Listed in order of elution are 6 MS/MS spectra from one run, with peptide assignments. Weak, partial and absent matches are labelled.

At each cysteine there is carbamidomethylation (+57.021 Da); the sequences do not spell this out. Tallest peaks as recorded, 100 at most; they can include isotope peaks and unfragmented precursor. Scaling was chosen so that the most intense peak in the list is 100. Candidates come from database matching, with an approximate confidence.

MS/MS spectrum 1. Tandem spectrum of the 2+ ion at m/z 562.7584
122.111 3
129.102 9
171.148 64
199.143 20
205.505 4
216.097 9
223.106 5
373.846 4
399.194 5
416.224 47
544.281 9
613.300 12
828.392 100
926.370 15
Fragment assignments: 171.148 a2; 199.143 b2; 216.097 int. SQ; 399.194 y4-17; 416.224 y4; 544.281 y5; 613.300 y6-98; 828.392 y8-98; 926.370 y8
Rank 1: VVSQS[+79.9663]QPGSR
Posterior probability: 75%
Alternatives: VVS[+79.9663]QSQPGSR 15%
Protein: Isoform 4 of CLIP-associating protein 1 (CLASP1, Q7Z460-4)
Taxon: Homo sapiens
Measured neutral mass: 1123.502 Da

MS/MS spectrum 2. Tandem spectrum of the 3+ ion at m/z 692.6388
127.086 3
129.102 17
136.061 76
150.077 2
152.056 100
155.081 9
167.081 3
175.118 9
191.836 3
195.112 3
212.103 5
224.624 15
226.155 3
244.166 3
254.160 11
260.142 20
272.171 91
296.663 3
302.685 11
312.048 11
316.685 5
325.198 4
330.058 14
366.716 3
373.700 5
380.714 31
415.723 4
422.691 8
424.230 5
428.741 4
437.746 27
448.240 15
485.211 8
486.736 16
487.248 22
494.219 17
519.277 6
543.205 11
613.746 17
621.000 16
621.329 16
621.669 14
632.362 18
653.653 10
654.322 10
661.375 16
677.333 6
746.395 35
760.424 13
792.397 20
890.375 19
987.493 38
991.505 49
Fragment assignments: 127.086 int. GP-28; 155.081 int. GP; 175.118 y1; 195.112 int. PP; 224.624 b4^2+; 254.160 y2-18; 260.142 b5^2+; 272.171 y2; 316.685 b6^2+; 380.714 b7^2+; 424.230 b8^2+; 448.240 b4; 487.248 b10-18^2+; 494.219 y9-98^2+; 519.277 b5; 543.205 y9^2+; 632.362 b6; 760.424 b7; 890.375 y8-98; 991.505 b10
Rank 1: RGPHALQSSGPPST[+79.9663]PSS[+79.9663]PR
Posterior probability: 45%
Alternatives: RGPHALQSSGPPS[+79.9663]TPSS[+79.9663]PR 25%; RGPHALQSSGPPSTPS[+79.9663]S[+79.9663]PR 20%
Protein: Transcription factor HIVEP2 (HIVEP2, P31629)
Taxon: Homo sapiens
Measured neutral mass: 2074.895 Da

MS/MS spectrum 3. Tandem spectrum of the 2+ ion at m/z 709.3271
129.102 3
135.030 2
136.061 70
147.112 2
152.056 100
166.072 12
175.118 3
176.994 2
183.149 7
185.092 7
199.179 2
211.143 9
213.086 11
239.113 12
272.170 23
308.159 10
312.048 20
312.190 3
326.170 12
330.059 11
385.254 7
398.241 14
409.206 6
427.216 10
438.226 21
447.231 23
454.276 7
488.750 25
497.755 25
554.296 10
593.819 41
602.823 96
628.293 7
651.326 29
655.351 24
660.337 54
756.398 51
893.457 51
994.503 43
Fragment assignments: 175.118 y1; 183.149 int. PL-28; 185.092 a2; 211.143 int. PL; 213.086 b2; 239.113 int. TH; 272.170 y2; 308.159 b3-18; 312.190 int. PLT; 326.170 b3; 385.254 y3; 409.206 b4-18; 427.216 b4; 447.231 y8-98^2+; 454.276 y4-98; 497.755 y9-98^2+; 554.296 y10-98^2+; 602.823 y11-98^2+; 655.351 y6-98; 660.337 precursor-98^2+; 756.398 y7-98; 893.457 y8-98; 994.503 y9-98
Rank 1: DPLTHTSNS[+79.9663]LPR
Posterior probability: 70%
Alternatives: DPLTHTS[+79.9663]NSLPR 25%
Protein: Spastin (SPAST, Q9UBP0)
Taxon: Homo sapiens
Measured neutral mass: 1416.640 Da

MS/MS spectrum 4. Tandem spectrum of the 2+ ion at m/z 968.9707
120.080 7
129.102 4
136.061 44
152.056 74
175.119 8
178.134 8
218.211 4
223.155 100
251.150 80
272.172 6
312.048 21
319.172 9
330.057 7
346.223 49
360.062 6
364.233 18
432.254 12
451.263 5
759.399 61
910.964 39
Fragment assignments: 175.119 y1; 223.155 a2; 251.150 b2; 319.172 y3; 346.223 b3-18; 364.233 b3; 432.254 y4; 451.263 b4; 759.399 y7
Rank 1: HIISATSLSTS[+79.9663]PTELGSR
Posterior probability: 50%
Alternatives: HIISATSLS[+79.9663]TSPTELGSR 15%; HIISATS[+79.9663]LSTSPTELGSR 10%; HIISAT[+79.9663]SLSTSPTELGSR 5%
Protein: Protein PRRC2B (PRRC2B, Q5JSZ5)
Taxon: Homo sapiens
Measured neutral mass: 1935.927 Da

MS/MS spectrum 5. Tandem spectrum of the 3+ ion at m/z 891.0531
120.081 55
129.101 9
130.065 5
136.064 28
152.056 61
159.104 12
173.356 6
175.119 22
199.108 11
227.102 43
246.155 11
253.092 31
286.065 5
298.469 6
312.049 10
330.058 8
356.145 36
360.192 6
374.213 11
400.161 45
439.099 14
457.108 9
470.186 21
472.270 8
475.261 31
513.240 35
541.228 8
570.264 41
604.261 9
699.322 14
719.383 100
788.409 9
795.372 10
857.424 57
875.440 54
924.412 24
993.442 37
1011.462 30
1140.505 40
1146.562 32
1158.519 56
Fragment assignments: 120.081 F immonium; 175.119 y1; 199.108 int. PE-28; 227.102 int. PE; 246.155 y2; 253.092 b2; 356.145 int. PEE; 360.192 y6^2+; 374.213 y3; 400.161 b3; 470.186 int. PEEN; 475.261 y4; 513.240 b4; 570.264 b5; 719.383 y6; 788.409 y7-98; 795.372 b7; 875.440 y8-98; 924.412 b8; 993.442 b9-18; 1011.462 b9; 1140.505 b10-18; 1158.519 b10
Rank 1: DHFLGPQESFPEENASS[+79.9663]PFTQAR
Posterior probability: 90%
Alternatives: DHFLGPQESFPEENAS[+79.9663]SPFTQAR 5%
Theoretical neutral mass: 2670.1388 Da
Protein: Protein unc-13 homolog B (UNC13B, O14795)
Taxon: Homo sapiens
Measured neutral mass: 2670.137 Da

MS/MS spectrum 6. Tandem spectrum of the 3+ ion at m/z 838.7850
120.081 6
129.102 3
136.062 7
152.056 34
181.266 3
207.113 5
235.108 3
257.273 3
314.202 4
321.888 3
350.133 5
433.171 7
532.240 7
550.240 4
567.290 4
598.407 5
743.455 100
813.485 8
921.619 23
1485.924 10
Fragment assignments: 120.081 F immonium; 129.102 y1-18; 207.113 a2; 235.108 b2; 350.133 b3; 433.171 b4-18; 532.240 b5-18; 550.240 b5; 598.407 y5; 743.455 y14^2+; 813.485 y16-98^2+; 921.619 y8; 1485.924 y14
Rank 1: SFDTVIGAGT[+79.9663]PPGLAEPLLVVRPK
Posterior probability: 85%
Alternatives: SFDT[+79.9663]VIGAGTPPGLAEPLLVVRPK 5%
Theoretical neutral mass: 2513.3295 Da
Protein: Pecanex-like protein 3 (PCNX3, Q9H6A9)
Taxon: Homo sapiens
Measured neutral mass: 2513.333 Da

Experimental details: The sample derives from Homo sapiens. Sample conditions: material: cancer cell line. The protease used was trypsin. What were the spectra measured on? Q Exactive Plus.